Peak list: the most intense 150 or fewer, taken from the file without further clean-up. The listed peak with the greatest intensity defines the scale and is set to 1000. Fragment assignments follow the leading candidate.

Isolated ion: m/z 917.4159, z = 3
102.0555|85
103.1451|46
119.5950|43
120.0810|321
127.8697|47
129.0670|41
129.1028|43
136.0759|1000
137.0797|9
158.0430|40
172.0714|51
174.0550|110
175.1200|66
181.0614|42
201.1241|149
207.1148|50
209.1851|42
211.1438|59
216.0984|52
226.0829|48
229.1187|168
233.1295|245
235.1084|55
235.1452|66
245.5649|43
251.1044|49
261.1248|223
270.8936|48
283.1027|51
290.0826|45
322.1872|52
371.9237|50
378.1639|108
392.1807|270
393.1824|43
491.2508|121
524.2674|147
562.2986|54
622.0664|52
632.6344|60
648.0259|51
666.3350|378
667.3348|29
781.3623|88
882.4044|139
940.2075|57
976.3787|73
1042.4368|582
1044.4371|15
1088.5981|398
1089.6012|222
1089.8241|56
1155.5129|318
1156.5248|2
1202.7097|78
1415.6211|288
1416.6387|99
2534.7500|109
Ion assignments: 102.0555 [imm E]; 120.0810 [imm F]; 129.0670 [int(GA)]; 136.0759 [imm Y]; 137.0797 [imm Y iso1]; 172.0714 [int(NG)]; 175.1200 [y1]; 201.1241 [a2]; 229.1187 [b2]; 233.1295 [int(PY-CO)]; 261.1248 [int(PY)]; 322.1872 [y2]; 378.1639 [int(DYV)]; 392.1807 [b3]; 393.1824 [b3 iso1]; 491.2508 [b4]; 524.2674 [y4]; 666.3350 [y6]; 667.3348 [y6 iso1]; 781.3623 [y7]; 882.4044 [y8]; 1042.4368 [y9]; 1155.5129 [y10]; 1156.5248 [y10 iso1]; 1415.6211 [y12]
Top hit: IDYVIANGAEC[Carbamidomethyl]EPYLC[Carbamidomethyl]TDAAAMFR - 0.99
Mods: carbamidomethylation on C11 and carbamidomethylation on C16; Mass error: +2.6 ppm; Backbone bonds with an ion: 12 of 23; From protein: Ion-translocating oxidoreductase complex subunit C (nqrA, S6A3L1); Position in protein: 154-177; Precursor neutral mass: 2749.226 Da

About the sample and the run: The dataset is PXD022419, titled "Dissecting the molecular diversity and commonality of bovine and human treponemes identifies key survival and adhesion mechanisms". Experimental condition: organism: Treponema pedis; material: cell pellet. Protein cleavage by trypsin. MS used: Q Exactive.